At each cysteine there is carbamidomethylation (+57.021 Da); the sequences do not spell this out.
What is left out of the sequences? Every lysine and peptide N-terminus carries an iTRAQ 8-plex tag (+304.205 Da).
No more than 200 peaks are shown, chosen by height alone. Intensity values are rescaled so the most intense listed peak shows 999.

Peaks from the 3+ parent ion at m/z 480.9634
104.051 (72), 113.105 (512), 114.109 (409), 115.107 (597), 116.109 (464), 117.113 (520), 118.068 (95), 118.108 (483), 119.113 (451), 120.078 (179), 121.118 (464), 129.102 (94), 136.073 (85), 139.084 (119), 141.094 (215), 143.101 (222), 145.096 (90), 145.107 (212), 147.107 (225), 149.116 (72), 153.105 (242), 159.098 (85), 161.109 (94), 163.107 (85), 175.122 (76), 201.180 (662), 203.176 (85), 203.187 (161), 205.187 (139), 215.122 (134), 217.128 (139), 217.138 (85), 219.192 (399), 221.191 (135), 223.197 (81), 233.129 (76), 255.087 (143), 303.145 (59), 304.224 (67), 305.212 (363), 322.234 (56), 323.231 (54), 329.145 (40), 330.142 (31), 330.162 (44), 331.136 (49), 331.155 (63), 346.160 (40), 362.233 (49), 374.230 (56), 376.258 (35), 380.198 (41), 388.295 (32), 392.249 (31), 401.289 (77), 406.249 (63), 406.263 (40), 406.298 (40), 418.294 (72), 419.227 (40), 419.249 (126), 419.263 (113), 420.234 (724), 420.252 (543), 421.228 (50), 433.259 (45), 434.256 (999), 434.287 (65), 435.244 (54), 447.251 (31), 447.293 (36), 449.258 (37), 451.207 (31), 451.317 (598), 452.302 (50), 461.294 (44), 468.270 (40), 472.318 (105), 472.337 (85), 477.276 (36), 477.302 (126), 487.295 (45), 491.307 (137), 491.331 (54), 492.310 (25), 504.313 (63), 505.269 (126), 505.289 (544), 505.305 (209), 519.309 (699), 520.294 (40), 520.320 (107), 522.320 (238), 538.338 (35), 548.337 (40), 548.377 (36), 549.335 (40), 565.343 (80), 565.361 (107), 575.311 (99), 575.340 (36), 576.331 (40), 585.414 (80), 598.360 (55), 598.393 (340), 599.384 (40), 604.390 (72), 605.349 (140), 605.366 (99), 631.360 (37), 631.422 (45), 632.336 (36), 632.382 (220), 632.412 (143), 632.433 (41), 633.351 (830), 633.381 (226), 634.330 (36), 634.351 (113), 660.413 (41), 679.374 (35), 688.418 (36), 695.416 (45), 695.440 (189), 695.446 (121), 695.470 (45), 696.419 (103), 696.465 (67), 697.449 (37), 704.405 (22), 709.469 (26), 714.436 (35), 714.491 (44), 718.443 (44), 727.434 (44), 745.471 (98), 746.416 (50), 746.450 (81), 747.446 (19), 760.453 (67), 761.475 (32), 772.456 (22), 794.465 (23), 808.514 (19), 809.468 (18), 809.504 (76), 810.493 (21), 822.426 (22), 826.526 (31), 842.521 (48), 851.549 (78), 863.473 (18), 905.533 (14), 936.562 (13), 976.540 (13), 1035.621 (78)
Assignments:
451.317,y1 +K
598.393,y2 +F
695.440,y3 +P
504.313,y6 2+ +AQI
434.256,b1 +E
505.289,b2 +A
633.351,b3 +Q
434.287,y1-NH3
406.263,a1
477.302,a2
305.212,tag ion
113.105,tag reporter
114.109,tag reporter
115.107,tag reporter
116.109,tag reporter
117.113,tag reporter
118.108,tag reporter
119.113,tag reporter
121.118,tag reporter
634.351,b3 iso1
Rank 1: EAQIPFK (secure, 98%)
Modified residues: only the fixed ones
Molecular formula: C53[13C]14H109N15[15N]2O17
Theoretical neutral mass: 1439.8598 Da
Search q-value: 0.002
Protein: UspA domain-containing protein (Ahy_A03g014862, A0A445DYS8)
Residues: 154-160
Species: Arachis hypogaea
Observed mass: 1439.868 Da
Residues whose order the peaks leave open: none

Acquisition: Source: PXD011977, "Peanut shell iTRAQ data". Sample from Arachis hypogaea. Conditions of this sample: run type: fraction series; material: shell; extract: high-pH reversed-phase peptide fraction; itraq channels: mixed treatment conditions. Proteins were digested with trypsin. The mass spectrometer was TripleTOF 5600.